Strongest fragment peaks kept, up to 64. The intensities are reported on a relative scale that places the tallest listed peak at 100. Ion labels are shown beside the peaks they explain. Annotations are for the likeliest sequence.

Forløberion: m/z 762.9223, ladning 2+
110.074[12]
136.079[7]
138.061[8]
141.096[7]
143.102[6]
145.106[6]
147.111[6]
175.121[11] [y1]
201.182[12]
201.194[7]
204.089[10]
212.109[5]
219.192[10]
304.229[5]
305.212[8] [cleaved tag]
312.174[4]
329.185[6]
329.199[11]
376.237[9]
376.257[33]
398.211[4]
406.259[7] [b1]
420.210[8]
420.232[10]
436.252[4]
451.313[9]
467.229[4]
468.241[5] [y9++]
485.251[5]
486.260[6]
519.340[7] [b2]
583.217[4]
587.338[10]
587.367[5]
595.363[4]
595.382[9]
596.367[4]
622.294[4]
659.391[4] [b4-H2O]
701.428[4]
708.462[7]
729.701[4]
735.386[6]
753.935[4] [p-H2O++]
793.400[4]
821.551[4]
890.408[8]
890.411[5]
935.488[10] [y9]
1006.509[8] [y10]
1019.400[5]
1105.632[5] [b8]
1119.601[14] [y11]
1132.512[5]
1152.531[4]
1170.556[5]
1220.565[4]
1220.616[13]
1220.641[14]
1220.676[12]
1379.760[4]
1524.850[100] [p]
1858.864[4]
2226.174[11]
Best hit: (+304.21)-TLASISLDSSAR
Match confidence: 0.90
Other possibilities: none
Elemental formula: C57[13C]7H113N18[15N]O23
Monoisotopic mass: 1523.8462 Da
Error: -10.6 ppm
Intensity explained: 33%
Bond coverage: 5 of 11
From protein: Uncharacterized protein (Ahy_A04g020111, A0A445DH35)
Taxon: Arachis hypogaea
Measured neutral mass: 1523.830 Da
Residues the ladder does not order: S4-D8, S9-A11

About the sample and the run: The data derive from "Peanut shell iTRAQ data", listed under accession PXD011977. Sample: Arachis hypogaea. Recorded for this sample: run type: fraction series; material: shell; extract: high-pH reversed-phase peptide fraction; itraq channels: mixed treatment conditions. Protease for the digest: trypsin. The mass spectrometer was TripleTOF 5600.